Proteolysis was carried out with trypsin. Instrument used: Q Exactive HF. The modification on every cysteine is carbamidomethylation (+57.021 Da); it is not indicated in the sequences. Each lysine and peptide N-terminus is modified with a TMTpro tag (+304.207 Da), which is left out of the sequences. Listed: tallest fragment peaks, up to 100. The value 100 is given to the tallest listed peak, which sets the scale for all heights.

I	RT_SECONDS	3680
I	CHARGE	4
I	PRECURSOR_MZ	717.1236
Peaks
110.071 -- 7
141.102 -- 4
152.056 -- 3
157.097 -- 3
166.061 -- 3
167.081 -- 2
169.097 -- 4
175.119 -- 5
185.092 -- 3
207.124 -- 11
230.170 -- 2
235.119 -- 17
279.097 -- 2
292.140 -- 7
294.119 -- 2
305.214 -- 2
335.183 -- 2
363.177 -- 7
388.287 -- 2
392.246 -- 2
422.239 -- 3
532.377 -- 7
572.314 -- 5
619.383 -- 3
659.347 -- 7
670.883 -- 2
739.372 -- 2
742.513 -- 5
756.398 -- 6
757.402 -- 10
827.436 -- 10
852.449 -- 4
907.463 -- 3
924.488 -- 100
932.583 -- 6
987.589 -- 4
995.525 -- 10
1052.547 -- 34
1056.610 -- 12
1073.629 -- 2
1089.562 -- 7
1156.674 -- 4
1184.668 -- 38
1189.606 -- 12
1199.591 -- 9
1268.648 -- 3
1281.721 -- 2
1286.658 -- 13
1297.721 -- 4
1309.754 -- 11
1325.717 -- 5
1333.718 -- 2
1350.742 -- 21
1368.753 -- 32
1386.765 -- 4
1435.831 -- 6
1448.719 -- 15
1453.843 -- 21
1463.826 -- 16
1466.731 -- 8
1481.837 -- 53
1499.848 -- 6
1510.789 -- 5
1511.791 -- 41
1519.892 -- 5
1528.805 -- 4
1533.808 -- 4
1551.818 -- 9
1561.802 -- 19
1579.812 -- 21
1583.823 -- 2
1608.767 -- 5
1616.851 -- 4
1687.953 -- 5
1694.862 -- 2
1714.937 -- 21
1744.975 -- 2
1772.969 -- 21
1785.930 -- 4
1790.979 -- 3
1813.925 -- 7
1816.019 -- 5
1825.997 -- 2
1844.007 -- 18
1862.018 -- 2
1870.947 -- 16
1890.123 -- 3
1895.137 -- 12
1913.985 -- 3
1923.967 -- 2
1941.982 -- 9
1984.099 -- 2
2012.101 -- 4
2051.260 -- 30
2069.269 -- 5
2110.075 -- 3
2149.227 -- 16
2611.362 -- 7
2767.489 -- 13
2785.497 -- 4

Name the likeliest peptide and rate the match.
ASRPLSAS(ph)QPSLPHGAPAPSPAASAR
Est. probability: 90%
Other possibilities: ASRPLS(ph)ASQPSLPHGAPAPSPAASAR (5%)

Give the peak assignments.
175.119: y1
572.314: y6
659.347: y7
756.398: y8
827.436: y9
924.488: y10
995.525: y11
1052.547: y12
1189.606: y13
1286.658: y14
1583.823: y17
619.383: b3
987.589: b7
1466.731: b11
1579.812: b12
1813.925: b14
907.463: b14²⁺
1870.947: b15
1941.982: b16
2110.075: b18
739.372: y8-NH3
1268.648: y14-H2O
1694.862: y18-NH3
1056.610: b8-H3PO4
1184.668: b9-H3PO4
1281.721: b10-H3PO4
1368.753: b11-H3PO4
1448.719: b11-H2O
1481.837: b12-H3PO4
1561.802: b12-H2O
1772.969: b15-H3PO4
1844.007: b16-H3PO4
1923.967: b16-H2O
2012.101: b18-H3PO4
1551.818: a12
1785.930: a14
1913.985: a16
141.102: internal AP-CO
157.097: internal PS-CO
167.081: internal PS-H2O
169.097: internal AP
185.092: internal PS
207.124: internal PH-CO
235.119: internal PH
292.140: internal PHG
363.177: internal PHGA
110.071: imm(H)
305.214: intact tag